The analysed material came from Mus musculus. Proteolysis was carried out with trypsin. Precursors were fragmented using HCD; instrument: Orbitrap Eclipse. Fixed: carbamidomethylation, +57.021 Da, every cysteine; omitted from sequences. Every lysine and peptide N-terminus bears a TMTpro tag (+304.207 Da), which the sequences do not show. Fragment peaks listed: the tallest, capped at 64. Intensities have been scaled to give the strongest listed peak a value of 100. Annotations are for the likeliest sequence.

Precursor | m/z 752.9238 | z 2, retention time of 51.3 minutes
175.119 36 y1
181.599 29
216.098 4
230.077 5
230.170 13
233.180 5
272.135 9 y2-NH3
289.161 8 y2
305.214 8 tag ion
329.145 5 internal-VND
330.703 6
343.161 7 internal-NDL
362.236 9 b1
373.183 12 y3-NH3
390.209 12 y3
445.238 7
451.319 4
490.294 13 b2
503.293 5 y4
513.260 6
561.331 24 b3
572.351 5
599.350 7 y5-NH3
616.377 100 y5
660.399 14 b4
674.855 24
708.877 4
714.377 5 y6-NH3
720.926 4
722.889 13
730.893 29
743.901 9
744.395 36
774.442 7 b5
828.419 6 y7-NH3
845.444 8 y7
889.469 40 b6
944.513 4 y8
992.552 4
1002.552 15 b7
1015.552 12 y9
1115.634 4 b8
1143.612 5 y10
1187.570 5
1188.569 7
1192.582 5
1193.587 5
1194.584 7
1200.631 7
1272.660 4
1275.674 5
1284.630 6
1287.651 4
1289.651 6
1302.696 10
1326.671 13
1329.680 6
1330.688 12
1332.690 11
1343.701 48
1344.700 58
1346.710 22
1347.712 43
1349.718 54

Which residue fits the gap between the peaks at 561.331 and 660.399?
The difference is 99.068, which corresponds to valine (V), residue mass 99.068.

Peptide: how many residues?
Length: 11 residues.

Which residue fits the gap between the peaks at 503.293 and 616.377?
Subtraction gives 113.084, which matches the residue mass of leucine or isoleucine (L/I) (113.084).

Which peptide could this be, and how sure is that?
GQAVNDLITNR, confident